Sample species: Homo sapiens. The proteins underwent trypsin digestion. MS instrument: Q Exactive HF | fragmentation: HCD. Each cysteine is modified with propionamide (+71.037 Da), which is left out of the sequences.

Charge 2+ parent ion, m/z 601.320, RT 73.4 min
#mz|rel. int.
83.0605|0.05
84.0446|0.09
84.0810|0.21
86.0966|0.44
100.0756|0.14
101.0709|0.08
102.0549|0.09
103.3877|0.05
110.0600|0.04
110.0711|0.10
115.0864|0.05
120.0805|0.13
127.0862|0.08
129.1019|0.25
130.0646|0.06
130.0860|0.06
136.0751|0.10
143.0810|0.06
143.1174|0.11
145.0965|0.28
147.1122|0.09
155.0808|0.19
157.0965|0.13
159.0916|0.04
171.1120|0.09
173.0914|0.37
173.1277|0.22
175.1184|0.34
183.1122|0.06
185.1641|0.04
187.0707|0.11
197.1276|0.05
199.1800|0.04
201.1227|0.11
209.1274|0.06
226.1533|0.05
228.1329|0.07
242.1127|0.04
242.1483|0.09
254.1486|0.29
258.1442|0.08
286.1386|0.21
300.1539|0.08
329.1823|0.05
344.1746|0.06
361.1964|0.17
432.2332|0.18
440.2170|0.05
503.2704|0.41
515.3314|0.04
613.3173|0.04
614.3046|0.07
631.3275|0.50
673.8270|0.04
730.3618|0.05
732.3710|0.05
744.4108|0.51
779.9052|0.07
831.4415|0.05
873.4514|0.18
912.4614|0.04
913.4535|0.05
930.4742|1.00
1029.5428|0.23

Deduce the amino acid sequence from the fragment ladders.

The precursor, m/z 601.320 with charge state 2+, has neutral mass 1200.625 Da.

From the C-terminus, the y series, with water plus one proton (19.018) as its origin:
y1 175.1184: +156.1006 = R
y2 361.1964: +186.0780 = W
y3 432.2332: +71.0368 = A
y4 503.2704: +71.0372 = A
y5 631.3275: +128.0571 = Q
y6 744.4108: +113.0833 = L/I
y7 873.4514: +129.0406 = E
y8 930.4742: +57.0228 = G
y9 1029.5428: +99.0686 = V
From: last y ion; to: whole peptide (MH+); difference: 172.09 = a gap, perhaps A + T

Reading from the N-terminal end, the b series starts at a proton (1.007):
b2 173.0914: +172.0841 = a gap, perhaps A + T
b? 329.1823: +156.0909 = a gap, perhaps R, or G + V

Sequence with mass gaps: [172.0841]VGELQAAWR. L = Leu or Ile.

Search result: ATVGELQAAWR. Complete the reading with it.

172.0841: AT, 172.085 by calculation
The whole peptide comes to 1200.625 Da, against 1200.625 measured.

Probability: 0.99
What each peak is: Imm-E-H2O (84.0446); Imm-L/I (86.0966); Imm-Q (101.0709); Imm-E (102.0549); int. AA-CO (115.0864); int. VG-CO (129.1019); int. AA (143.0810); a2 (145.0965); b2-H2O (155.0808); int. VG (157.0965); Imm-W (159.0916); b2 (173.0914); int. TV-CO (173.1277); y1 (175.1184); int. TV-H2O (183.1122); int. GE (187.0707); int. TV (201.1227); int. LQ (242.1483); b3-H2O (254.1486); int. TVG (258.1442); int. VGE (286.1386); int. GEL (300.1539); b4 (329.1823); y2 (361.1964); y3 (432.2332); y4 (503.2704); y5-NH3 (614.3046); y5 (631.3275); y6 (744.4108); y7 (873.4514); y8-H2O (912.4614); y8-NH3 (913.4535); y8 (930.4742); y9 (1029.5428)